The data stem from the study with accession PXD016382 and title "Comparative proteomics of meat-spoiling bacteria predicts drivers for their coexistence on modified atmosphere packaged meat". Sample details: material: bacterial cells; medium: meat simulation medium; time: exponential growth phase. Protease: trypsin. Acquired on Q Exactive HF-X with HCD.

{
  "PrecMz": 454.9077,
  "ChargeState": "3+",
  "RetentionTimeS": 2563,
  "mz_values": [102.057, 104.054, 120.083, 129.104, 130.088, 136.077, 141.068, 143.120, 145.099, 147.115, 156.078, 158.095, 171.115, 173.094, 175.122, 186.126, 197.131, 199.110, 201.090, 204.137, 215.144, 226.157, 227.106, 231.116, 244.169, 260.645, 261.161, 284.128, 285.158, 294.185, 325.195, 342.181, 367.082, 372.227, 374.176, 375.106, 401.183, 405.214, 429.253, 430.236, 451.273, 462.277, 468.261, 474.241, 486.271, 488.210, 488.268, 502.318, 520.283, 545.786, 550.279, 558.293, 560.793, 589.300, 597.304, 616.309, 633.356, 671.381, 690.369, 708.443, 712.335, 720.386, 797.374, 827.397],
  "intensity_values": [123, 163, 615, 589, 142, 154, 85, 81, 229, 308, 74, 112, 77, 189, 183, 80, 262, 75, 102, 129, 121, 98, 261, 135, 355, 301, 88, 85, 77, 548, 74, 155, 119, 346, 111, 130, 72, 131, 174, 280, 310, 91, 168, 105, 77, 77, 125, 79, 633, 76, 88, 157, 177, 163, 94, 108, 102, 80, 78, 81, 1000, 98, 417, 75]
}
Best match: ELSREDLPEFK - confident
PTMs: none | Matched intensity: 44% | Backbone bonds with an ion: 5 of 10 | Residues whose order the peaks leave open: E1-L2, S3-R4, E5-L7, P8-E9
Peaks accounted for:
a1: 102.057
imm F: 120.083
y1-H2O: 129.104
y1-NH3: 130.088
y1: 147.115
a2: 215.144
y4^2: 260.645
y2: 294.185
int(PEF): 374.176
int(RED): 401.183
y3-H2O: 405.214
b4-H2O: 468.261
b4: 486.271
y4: 520.283
y9^2: 560.793
b5-H2O: 597.304
b6-H2O: 712.335